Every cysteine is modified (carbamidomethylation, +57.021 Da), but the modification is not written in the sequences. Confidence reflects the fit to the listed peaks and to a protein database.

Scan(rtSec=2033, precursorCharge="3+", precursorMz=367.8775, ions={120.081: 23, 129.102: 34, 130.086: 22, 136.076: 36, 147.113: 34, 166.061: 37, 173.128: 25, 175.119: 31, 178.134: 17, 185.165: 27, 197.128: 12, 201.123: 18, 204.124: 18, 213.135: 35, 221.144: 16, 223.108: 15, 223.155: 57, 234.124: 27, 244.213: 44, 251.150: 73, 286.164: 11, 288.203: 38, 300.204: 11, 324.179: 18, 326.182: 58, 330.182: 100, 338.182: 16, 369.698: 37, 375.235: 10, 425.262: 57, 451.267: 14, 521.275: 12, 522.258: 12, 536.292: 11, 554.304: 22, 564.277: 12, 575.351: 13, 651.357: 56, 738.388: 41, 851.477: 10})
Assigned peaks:
int IS-CO: 173.13
y1: 175.12
int IS: 201.12
y3(2+): 213.14
a2: 223.16
b2: 251.15
y2: 288.20
y5(2+): 326.18
b6-H2O(2+): 330.18
int HIS: 338.18
y6(2+): 369.70
y3: 425.26
b4: 451.27
y4-H2O: 536.29
y4: 554.30
y5: 651.36
y6: 738.39
y7: 851.48
Sequences that fit:
1. LHISPEHIR [confident, 99%]
Mass error: +1.4 ppm
Cleavages seen: 7 of 8
Taxon: Entamoeba histolytica
Order not fixed by the main ion series: L1-H2

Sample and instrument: The sample was obtained from Entamoeba histolytica HM-1:IMSS. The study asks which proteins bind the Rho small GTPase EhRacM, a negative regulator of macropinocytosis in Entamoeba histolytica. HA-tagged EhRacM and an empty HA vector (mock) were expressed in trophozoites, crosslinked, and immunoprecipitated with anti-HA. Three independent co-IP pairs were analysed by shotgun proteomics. DSP crosslinking, anti-HA agarose immunoprecipitation, HA-peptide elution; SP3 cleanup, reduction/alkylation, on-bead trypsin digestion; nanoLC C18 reverse-phase, Orbitrap Fusion Lumos DDA with HCD; Mascot/Scaffold search. The proteins were cleaved with trypsin. Instrument used: Orbitrap Fusion Lumos.